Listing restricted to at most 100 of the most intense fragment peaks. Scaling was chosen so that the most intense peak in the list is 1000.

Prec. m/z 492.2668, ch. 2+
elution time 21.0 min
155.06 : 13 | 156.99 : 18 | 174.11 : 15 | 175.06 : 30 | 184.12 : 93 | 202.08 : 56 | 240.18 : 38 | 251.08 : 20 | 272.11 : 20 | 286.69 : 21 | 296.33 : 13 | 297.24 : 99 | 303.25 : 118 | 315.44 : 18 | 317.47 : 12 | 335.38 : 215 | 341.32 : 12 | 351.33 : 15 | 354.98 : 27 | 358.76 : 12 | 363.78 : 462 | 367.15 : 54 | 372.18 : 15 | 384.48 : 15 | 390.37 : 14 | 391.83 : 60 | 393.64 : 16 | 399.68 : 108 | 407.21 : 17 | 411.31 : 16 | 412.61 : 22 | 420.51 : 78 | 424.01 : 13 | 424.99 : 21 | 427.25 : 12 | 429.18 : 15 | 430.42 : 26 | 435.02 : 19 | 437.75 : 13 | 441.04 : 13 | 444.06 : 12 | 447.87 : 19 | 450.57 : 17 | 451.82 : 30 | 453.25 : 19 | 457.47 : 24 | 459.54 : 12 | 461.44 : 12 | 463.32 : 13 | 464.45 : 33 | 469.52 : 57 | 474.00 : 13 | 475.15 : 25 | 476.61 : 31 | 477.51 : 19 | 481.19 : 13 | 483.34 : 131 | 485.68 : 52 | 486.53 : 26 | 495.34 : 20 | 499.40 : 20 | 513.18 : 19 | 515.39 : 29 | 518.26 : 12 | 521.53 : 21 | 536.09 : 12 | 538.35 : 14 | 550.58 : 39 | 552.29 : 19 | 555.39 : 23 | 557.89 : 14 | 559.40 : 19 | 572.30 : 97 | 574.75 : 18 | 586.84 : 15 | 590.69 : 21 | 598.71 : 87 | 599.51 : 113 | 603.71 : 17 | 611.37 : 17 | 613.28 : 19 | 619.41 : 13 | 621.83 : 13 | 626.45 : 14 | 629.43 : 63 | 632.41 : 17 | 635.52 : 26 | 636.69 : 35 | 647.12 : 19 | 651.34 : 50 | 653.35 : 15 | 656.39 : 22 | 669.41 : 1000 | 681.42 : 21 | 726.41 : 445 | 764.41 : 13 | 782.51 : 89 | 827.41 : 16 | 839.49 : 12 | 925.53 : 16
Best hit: (cam)-GSLPGPDKR
Conf.: fair
Measured neutral mass: 982.519 Da
Fragment matches: 175.06 is y1+; 184.12 is b2-H2O+; 202.08 is b2+; 286.69 is y5++; 297.24 is b3-H2O+; 303.25 is y2+; 335.38 is y6++; 391.83 is y7++; 483.34 is precursor-H2O++; 515.39 is y4+; 555.39 is y5-NH3+; 572.30 is y5+; 651.34 is y6-H2O+; 669.41 is y6+; 681.42 is b7+; 782.51 is y7+

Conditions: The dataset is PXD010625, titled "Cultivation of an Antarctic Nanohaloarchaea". Sample conditions: run type: fraction series; organism: Candidatus Nanohaloarchaeum antarcticus with Halorubrum lacusprofundi (enrichment co-culture); material: cells (whole cell protein extract); extract: SDS-PAGE gel slice, in-gel trypsin digest; fraction: gel slice below 52 kDa. Proteins were subjected to digestion with trypsin. Mass spectrometer: Orbitrap Fusion Lumos. Low-resolution MS/MS; allow 0.5 m/z on fragment masses.